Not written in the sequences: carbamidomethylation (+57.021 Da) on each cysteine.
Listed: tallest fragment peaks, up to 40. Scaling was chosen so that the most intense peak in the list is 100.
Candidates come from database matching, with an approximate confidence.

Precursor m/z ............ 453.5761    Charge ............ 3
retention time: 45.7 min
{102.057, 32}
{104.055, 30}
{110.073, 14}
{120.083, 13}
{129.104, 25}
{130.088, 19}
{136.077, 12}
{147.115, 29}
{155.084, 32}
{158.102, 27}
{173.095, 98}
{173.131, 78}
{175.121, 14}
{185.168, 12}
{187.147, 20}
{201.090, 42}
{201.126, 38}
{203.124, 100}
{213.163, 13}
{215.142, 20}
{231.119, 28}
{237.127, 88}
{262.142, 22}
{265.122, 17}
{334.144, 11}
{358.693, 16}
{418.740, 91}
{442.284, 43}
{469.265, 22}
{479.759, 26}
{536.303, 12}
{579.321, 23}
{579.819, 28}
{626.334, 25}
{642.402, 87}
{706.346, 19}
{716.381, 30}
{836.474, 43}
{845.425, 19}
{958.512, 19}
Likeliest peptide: AESLLEHGFIDK
Confidence: almost certain, 99%
PTMs: none
Elemental formula: C61H95N15O20
Mass error: +13.7 ppm
Explained intensity: 35%
Bonds covered: 8 of 11
Protein match: Acetyl-coenzyme A carboxylase carboxyl transferase subunit beta (accD, A0AAW8REC1)
Organism: Carnobacterium divergens
Precursor neutral mass: 1357.706 Da
Fragment assignments: 173.095 is a2; 201.090 is b2; 102.057 is E immonium; 716.381 is y6; 147.115 is y1; 579.819 is y10++; 479.759 is y8++; 129.104 is y1-H2O; 579.321 is y5; 262.142 is y2; 130.088 is y1-NH3; 845.425 is y7; 958.512 is y8; 358.693 is y6++; 110.073 is H immonium; 120.083 is F immonium; 536.303 is y9++

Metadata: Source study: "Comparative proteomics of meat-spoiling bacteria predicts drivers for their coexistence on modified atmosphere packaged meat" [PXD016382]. Enzymatic digestion was performed using trypsin. How were the spectra acquired? On Q Exactive HF-X, using HCD.